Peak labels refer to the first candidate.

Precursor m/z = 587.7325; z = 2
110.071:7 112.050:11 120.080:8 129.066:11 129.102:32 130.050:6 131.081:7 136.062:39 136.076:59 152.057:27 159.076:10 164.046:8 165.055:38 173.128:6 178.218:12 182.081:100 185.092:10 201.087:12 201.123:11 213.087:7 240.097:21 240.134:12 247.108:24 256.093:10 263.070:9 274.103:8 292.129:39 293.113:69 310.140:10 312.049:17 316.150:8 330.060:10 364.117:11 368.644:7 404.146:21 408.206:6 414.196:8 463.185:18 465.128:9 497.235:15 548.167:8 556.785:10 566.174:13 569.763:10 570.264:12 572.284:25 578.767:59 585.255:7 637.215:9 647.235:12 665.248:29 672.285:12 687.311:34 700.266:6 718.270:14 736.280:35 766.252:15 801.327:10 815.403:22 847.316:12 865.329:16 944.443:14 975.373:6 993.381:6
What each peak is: 182.081 y1+ +Y; 310.140 y2+ +Q; 201.123 b2+ +VT; 316.150 b3+ +D; 463.185 b4+ +M[Oxidation]; 665.248 b6+ +SD; 736.280 b7+ +A; 865.329 b8+ +E; 993.381 b9+ +Q; 292.129 y2-H2O+; 293.113 y2-NH3+; 647.235 b6-H2O+; 672.285 b7-CH4SO+; 718.270 b7-H2O+; 801.327 b8-CH4SO+; 847.316 b8-H2O+; 975.373 b9-H2O+; 173.128 a2+; 256.093 internal SDA-H2O; 274.103 internal SDA; 364.117 internal TDM[Oxidation]; 465.128 internal DM[Oxidation]SD; 136.076 imm(Y)
Assignment: VTDM[Oxidation]SDAEQY
Confidence: 99%
Modifications: oxidation on M4 | Formula: C47H71N11O22S | Calculated monoisotopic mass: 1173.4496 Da | Precursor error: +0.7 ppm | Matched intensity: 45% | Cleavages seen: 7 of 9 | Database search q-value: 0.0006 | Taxon: Homo sapiens
Looks chimeric with: ETEKDFSRY [z=2] - 572.284 y4+; 687.311 y5+; 815.403 y6+; 944.443 y7+

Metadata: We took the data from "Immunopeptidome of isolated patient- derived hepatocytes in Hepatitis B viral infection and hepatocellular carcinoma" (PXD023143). Sample source (organism): Homo sapiens. Sample conditions: extract: HLA-I bound peptides (immunoprecipitation). These peptides were analyzed without prior protease digestion. Acquisition: HCD on Orbitrap Fusion Lumos.